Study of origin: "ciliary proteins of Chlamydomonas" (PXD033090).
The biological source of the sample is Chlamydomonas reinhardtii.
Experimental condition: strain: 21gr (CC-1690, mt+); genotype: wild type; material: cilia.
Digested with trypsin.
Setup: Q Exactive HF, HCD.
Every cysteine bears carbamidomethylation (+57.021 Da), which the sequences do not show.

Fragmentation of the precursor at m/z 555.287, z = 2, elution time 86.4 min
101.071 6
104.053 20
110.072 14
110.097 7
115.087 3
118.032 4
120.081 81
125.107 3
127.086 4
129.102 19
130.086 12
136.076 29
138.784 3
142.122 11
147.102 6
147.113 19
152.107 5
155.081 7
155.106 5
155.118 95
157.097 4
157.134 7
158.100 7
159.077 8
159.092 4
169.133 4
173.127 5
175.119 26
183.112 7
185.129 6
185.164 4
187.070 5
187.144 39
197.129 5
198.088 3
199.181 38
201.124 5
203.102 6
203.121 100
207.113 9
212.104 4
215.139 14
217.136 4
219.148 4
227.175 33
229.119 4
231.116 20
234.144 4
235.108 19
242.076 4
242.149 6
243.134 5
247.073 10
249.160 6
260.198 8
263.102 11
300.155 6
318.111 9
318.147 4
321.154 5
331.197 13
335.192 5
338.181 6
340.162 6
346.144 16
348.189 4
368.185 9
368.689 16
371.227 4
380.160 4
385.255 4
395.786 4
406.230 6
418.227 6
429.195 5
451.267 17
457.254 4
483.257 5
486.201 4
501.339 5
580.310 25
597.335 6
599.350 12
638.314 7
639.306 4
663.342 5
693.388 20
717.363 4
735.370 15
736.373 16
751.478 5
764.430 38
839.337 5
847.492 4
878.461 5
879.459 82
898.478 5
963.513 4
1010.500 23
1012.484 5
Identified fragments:
- 203.12: a2+
- 879.46: y7+
- 764.43: y6+
- 136.08: immonium Y
- 175.12: y1+
- 580.31: y4+
- 1010.50: y8+
- 104.05: immonium M
- 231.12: b2+
- 693.39: y5+
- 451.27: y3+
- 346.14: b3+
- 318.11: MDA internal
- 300.16: DAI internal
- 338.18: y2+
- 321.15: y2-NH3+
- 318.15: a3+
ID: VMDAIELYR
Est. probability: 0.99
Elemental formula: C49H80N12O15S; Theoretical neutral mass: 1108.5587 Da; Matched intensity: 36%; Source protein: Intraflagellar transport protein 121 (CHLRE_11g475000v5, A8JFR3); Protein's organism: Chlamydomonas reinhardtii